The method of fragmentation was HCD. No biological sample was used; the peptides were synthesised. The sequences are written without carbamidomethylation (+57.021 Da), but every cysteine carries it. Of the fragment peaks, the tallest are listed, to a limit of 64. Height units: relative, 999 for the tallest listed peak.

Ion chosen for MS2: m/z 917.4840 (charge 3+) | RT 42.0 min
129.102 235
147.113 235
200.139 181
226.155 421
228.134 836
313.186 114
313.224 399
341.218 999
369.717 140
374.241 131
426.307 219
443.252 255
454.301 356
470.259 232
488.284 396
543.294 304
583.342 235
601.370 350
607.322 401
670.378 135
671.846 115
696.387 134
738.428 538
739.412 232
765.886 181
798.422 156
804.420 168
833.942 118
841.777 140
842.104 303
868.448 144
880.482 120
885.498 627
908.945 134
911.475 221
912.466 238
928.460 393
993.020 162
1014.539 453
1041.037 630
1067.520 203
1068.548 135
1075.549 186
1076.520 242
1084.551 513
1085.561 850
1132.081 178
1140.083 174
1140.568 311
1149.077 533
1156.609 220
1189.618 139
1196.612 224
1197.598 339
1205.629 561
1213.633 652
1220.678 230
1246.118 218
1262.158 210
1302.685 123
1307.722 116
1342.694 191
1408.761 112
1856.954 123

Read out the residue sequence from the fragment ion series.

Charge 3+ and m/z 917.4840 put the neutral mass of the precursor at 2749.430 Da.

From a start of water plus a proton (19.018), the y ions read from the C-terminal end:
y1 147.113: +128.095 = K
y3 374.241: +227.128 = possibly A + R, or L/I + N, or Q + V
y4 488.284: +114.043 = N
y5 601.370: +113.086 = L/I
y6 738.428: +137.058 = H
y7 885.498: +147.070 = F
y8 1014.539: +129.041 = E
y9 1085.561: +71.022 = A
y10 1156.609: +71.048 = A
y11 1213.633: +57.024 = G
y12 1342.694: +129.061 = E
Beyond the last y ion, up to the whole peptide (MH+): 1407.74 = a gap, not read here

b ladder, starting at 1.007 for a proton, read from the N-terminus:
b 228.134: +227.127 = possibly A + R, or L/I + N, or Q + V
b 341.218: +113.084 = L/I
b 454.301: +113.083 = L/I
b 583.342: +129.041 = E
b 670.378: +87.036 = S
b 1220.678: +550.300 = a gap, not read here
b 1307.722: +87.044 = S
b 1408.761: +101.039 = T

These singly charged ions give only part of the sequence: (227.127 Da)LLES(550.300 Da)STEGAAEFHLN(227.128 Da)K. Any L could be I.

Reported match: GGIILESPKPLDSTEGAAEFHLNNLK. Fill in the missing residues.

227.127 = GGI (calculated 227.127)
550.300 = PKPLD (calculated 550.311)
227.128 = NL (calculated 227.127)
Its calculated mass is 2749.429 Da, and the precursor gives 2749.430.

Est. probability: 0.99
Assigned peaks:
341.218  b4
1085.561  y9
228.134  b3
1213.633  y11
1041.037  y19^2+
885.498  y7
1205.629  y22^2+
738.428  y6
1149.077  y21^2+
1084.551  y20^2+
1014.539  y8
226.155  int. PK
607.322  y11^2+
313.224  a4
488.284  y4
928.460  y17^2+
454.301  b5
601.370  y5
1140.568  y21-NH3^2+
543.294  y9^2+
842.104  y23^3+ iso1
443.252  y7^2+
147.113  y1
583.342  b6
129.102  y1-H2O
1220.678  b12
1196.612  y11-NH3
911.475  parent-H2O^3+
1156.609  y10
426.307  a5
1246.118  b24^2+
1262.158  y23^2+
1342.694  y12
1075.549  b21^2+
200.139  a3
765.886  y14^2+
1132.081  b22^2+
1140.083  y21-H2O^2+
841.777  y23^3+
369.717  y6^2+
670.378  b7
1068.548  y9-NH3
696.387  b14-NH3^2+
374.241  y3
1302.685  b25^2+
1307.722  b13
671.846  y12^2+
313.186  int. SPK
1408.761  b14